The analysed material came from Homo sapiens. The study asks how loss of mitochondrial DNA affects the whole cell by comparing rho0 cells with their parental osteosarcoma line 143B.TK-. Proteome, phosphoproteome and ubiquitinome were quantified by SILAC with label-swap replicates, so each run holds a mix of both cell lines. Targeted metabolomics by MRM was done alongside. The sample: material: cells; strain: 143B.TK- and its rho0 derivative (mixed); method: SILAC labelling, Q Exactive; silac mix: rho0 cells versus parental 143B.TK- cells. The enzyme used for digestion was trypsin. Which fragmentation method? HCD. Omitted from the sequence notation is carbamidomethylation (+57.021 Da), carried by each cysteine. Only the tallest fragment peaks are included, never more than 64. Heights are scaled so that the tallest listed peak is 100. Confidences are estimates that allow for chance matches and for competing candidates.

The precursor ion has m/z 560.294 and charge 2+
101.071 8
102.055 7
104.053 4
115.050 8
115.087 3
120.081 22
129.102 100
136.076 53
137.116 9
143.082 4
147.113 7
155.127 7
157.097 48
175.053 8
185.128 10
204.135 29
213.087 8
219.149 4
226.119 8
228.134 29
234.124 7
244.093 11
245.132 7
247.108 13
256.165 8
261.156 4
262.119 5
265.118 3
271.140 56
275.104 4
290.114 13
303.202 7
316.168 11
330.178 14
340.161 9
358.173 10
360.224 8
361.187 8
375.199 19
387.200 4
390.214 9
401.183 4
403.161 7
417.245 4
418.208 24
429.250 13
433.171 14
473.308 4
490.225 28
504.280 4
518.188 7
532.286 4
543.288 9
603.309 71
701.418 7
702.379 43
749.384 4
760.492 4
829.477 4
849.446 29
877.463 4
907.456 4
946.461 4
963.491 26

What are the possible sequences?
[Carbamyl]-INFVIDNNK
Confidence: confident, 99%

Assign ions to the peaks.
m/z 147.113: y1 +K
m/z 261.156: y2 +N
m/z 375.199: y3 +N
m/z 490.225: y4 +D
m/z 603.309: y5 +I
m/z 702.379: y6 +V
m/z 849.446: y7 +F
m/z 963.491: y8 +N
m/z 157.097: b1 +[Carbamyl]-I
m/z 271.140: b2 +N
m/z 418.208: b3 +F
m/z 358.173: y3-NH3
m/z 946.461: y8-NH3
m/z 401.183: b3-NH3
m/z 129.102: a1
m/z 390.214: a3
m/z 234.124: internal NF-CO
m/z 262.119: internal NF
m/z 361.187: internal NFV
m/z 120.081: Imm-F

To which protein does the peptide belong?
Cold shock domain-containing protein E1 (CSDE1, O75534), residues 158 to 166.